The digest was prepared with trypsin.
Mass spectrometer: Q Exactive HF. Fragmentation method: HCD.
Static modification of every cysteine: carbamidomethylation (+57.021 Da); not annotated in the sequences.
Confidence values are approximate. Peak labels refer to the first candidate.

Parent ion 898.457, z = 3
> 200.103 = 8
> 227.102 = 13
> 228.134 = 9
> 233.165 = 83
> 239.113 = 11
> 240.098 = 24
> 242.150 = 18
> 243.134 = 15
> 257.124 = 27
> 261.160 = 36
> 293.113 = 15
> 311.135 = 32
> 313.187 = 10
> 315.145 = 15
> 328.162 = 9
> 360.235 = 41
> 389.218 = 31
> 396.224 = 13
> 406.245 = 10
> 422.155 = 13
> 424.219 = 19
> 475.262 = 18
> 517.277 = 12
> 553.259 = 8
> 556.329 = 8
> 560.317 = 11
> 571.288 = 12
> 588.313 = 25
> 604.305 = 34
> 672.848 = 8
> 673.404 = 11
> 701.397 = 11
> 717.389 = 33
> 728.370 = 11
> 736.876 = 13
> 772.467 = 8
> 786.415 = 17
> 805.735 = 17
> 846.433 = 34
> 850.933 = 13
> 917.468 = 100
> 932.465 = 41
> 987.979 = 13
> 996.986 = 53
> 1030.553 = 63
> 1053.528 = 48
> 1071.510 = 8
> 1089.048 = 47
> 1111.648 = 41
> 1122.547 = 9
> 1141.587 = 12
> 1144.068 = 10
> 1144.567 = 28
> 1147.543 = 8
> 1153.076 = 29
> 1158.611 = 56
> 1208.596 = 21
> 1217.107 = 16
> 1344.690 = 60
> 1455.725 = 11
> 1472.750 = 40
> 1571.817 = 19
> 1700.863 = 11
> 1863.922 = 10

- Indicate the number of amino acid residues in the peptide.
  The peptide is 22 residues long.

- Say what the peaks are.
  200.103 -> QA internal, 228.134 -> VQ internal, 233.165 -> a_2, 242.150 -> LQ internal, 243.134 -> IE internal, 257.124 -> QQ internal, 261.160 -> b_2, 293.113 -> EY internal, 313.187 -> QAI internal, 315.145 -> QW internal, 328.162 -> QQA internal, 360.235 -> y_3, 389.218 -> b_3, 422.155 -> EYE internal, 475.262 -> y_4, 517.277 -> b_4, 560.317 -> a_5, 571.288 -> b_5-NH3, 588.313 -> b_5, 604.305 -> y_5, 672.848 -> y_11^2, 673.404 -> a_6, 701.397 -> b_6, 717.389 -> y_6, 728.370 -> y_12-NH3^2, 736.876 -> y_12^2, 786.415 -> y_13^2, 846.433 -> y_7, 850.933 -> y_14^2, 917.468 -> y_8, 932.465 -> y_15^2, 987.979 -> y_16-H2O^2, 996.986 -> y_16^2, 1030.553 -> y_9, 1053.528 -> y_17^2, 1089.048 -> y_18^2, 1122.547 -> b_9, 1141.587 -> y_10-NH3, 1144.068 -> y_19-H2O^2, 1144.567 -> y_19-NH3^2, 1153.076 -> y_19^2, 1158.611 -> y_10, 1208.596 -> y_20-NH3^2, 1217.107 -> y_20^2, 1344.690 -> y_11, 1455.725 -> y_12-NH3, 1472.750 -> y_12, 1571.817 -> y_13, 1700.863 -> y_14, 1863.922 -> y_15

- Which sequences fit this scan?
  FLQQAIEYEVQWQIAEIEDGRK
How sure: confident

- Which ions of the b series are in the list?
  b2, b3, b4, b5, b6 and b9.